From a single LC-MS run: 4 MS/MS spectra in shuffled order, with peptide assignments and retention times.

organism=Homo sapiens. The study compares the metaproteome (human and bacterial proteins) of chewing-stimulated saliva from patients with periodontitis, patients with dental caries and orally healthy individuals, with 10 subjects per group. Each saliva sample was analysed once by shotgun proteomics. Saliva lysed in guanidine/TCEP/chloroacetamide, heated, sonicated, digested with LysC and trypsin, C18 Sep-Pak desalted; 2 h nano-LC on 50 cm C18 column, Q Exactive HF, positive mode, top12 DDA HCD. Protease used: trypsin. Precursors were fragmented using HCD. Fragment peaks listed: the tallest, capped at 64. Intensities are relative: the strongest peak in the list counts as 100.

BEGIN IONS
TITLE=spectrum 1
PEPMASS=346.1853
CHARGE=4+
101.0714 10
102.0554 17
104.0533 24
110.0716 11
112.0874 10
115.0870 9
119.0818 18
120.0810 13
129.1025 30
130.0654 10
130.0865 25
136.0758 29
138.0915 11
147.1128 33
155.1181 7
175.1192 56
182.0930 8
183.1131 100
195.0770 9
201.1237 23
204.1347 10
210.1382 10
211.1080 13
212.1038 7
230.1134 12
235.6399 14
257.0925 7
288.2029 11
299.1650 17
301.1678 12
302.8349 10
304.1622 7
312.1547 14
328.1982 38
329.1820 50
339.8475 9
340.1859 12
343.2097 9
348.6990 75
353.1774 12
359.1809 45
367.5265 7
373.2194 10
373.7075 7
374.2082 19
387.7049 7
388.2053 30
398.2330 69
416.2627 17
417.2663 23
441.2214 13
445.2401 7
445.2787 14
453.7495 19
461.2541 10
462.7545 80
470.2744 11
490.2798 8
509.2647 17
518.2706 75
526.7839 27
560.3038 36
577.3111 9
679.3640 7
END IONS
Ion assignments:
175.1192,y1
304.1622,y2
441.2214,y3
299.1650,y4 2+
348.6990,y5 2+
398.2330,y6 2+
462.7545,y7 2+
526.7839,y8 2+
577.3111,y9 2+
679.3640,y5-NH3
340.1859,y5-NH3 2+
453.7495,y7-H2O 2+
518.2706,y8-NH3 2+
211.1080,b2-H2O
312.1547,b3-H2O
102.0554,a1
201.1237,a2
329.1820,internal VTQ
101.0714,imm(Q)
110.0716,imm(H)
112.0874,imm(R-NH3)
Best match: EVTQEVVRHER
Confidence: 99%
Lower-ranked matches: none close
RT: 32.8 min

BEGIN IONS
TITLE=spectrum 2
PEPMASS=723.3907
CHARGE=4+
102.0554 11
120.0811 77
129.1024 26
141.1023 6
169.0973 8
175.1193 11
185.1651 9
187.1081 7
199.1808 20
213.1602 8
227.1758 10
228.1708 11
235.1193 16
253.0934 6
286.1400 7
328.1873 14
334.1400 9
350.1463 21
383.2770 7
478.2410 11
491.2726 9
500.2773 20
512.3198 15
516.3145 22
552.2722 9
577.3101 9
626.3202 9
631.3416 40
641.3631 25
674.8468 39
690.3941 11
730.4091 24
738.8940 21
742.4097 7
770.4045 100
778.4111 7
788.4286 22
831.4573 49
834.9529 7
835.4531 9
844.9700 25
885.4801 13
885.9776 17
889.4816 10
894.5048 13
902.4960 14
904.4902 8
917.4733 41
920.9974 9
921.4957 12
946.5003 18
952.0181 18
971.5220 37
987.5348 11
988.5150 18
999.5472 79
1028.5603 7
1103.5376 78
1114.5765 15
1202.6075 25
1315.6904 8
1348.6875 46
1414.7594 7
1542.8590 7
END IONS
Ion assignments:
175.1193,y1
516.3145,y4
631.3416,y5
730.4091,y6
831.4573,y7
902.4960,y8
999.5472,y9
500.2773,y9 2+
1114.5765,y10
626.3202,y11 2+
1348.6875,y12
674.8468,y12 2+
738.8940,y13 2+
788.4286,y14 2+
844.9700,y15 2+
894.5048,y16 2+
952.0181,y17 2+
987.5348,y18 2+
383.2770,b3
512.3198,b4
641.3631,b5
770.4045,b6
917.4733,b7
988.5150,b8
1103.5376,b9
552.2722,b9 2+
1202.6075,b10
1315.6904,b11
1414.7594,b12
1542.8590,b13
946.5003,b16 2+
491.2726,y9-H2O 2+
742.4097,a6
889.4816,a7
141.1023,internal PA-CO
169.0973,internal PA
185.1651,internal VI-CO
199.1808,internal LL-CO
213.1602,internal VI
227.1758,internal LL
228.1708,internal VK
235.1193,internal PH
253.0934,internal HD
286.1400,internal ADV
328.1873,internal DVI
334.1400,internal FAD
350.1463,internal PHD
478.2410,internal KPHD
102.0554,imm(E)
120.0811,imm(F)
Best match: RLLEQ[+0.9840]EFADVIVKPHDPATVDEVLR
Confidence: 99%
Lower-ranked matches: none close
RT: 130.9 min

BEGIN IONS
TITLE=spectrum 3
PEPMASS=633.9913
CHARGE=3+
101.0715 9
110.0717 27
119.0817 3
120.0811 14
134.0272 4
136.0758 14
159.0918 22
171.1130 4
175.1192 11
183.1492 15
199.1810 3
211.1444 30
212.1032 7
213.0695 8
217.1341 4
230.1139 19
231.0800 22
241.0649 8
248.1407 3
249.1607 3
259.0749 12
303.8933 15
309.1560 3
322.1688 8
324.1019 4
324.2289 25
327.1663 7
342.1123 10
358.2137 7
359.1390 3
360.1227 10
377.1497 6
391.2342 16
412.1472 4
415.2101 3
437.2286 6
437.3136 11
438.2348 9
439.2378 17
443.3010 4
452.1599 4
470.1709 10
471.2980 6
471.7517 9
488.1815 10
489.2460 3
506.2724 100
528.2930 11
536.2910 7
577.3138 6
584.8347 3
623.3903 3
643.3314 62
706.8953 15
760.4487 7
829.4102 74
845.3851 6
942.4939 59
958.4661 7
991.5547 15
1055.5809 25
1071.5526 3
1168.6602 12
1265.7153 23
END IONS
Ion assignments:
175.1192,y1
506.2724,y4
643.3314,y5
322.1688,y5 2+
829.4102,y6
415.2101,y6 2+
942.4939,y7
471.7517,y7 2+
1055.5809,y8
528.2930,y8 2+
1168.6602,y9
584.8347,y9 2+
1265.7153,y10
706.8953,y11 2+
359.1390,b3
488.1815,b4
845.3851,b7
958.4661,b8
1071.5526,b9
489.2460,y4-NH3
470.1709,b4-H2O
183.1492,internal PL-CO
211.1444,internal PL
324.2289,internal PLI
358.2137,internal FPL
437.2286,internal LWH
437.3136,internal PLIL
471.2980,internal FPLI
623.3903,internal PLILW
760.4487,internal PLILWH
110.0717,imm(H)
120.0811,imm(F)
136.0758,imm(Y)
159.0918,imm(W)
Best match: C[+57.0215]PTQ[+0.9840]FPLILWHPYAR
Confidence: 99%
Lower-ranked matches: none close
RT: 141.0 min

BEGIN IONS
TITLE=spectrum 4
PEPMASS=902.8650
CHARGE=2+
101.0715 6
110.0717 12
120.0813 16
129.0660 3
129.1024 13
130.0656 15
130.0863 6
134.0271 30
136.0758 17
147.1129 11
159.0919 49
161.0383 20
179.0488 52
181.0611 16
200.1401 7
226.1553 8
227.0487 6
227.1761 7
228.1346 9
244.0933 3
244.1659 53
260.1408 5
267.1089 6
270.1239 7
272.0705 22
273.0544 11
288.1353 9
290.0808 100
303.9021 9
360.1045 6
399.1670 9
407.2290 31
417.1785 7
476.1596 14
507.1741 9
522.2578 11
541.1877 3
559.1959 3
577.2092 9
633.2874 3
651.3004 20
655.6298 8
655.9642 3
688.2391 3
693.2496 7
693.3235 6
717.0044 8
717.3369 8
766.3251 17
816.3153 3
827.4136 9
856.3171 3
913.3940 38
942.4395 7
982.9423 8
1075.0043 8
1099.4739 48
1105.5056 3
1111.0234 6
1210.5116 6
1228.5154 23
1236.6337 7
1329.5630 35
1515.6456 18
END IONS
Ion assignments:
147.1129,y1
244.1659,y2
407.2290,y3
522.2578,y4
651.3004,y5
766.3251,y6
913.3940,y7
1099.4739,y8
1228.5154,y9
1329.5630,y10
1515.6456,y11
290.0808,b2
476.1596,b3
577.2092,b4
129.1024,y1-H2O
130.0863,y1-NH3
226.1553,y2-H2O
633.2874,y5-H2O
1210.5116,y9-H2O
272.0705,b2-H2O
273.0544,b2-NH3
559.1959,b4-H2O
688.2391,b5-H2O
260.1408,internal WT-CO
270.1239,internal WT-H2O
288.1353,internal WT
360.1045,internal DED
399.1670,internal Q[+0.9840]WT-H2O
417.1785,internal Q[+0.9840]WT
507.1741,internal FDED
120.0813,imm(F)
136.0758,imm(Y)
159.0919,imm(W)
Best match: C[+57.0215]Q[+0.9840]WTEWFDEDYPK
Confidence: 99%
Lower-ranked matches: none close
RT: 137.7 min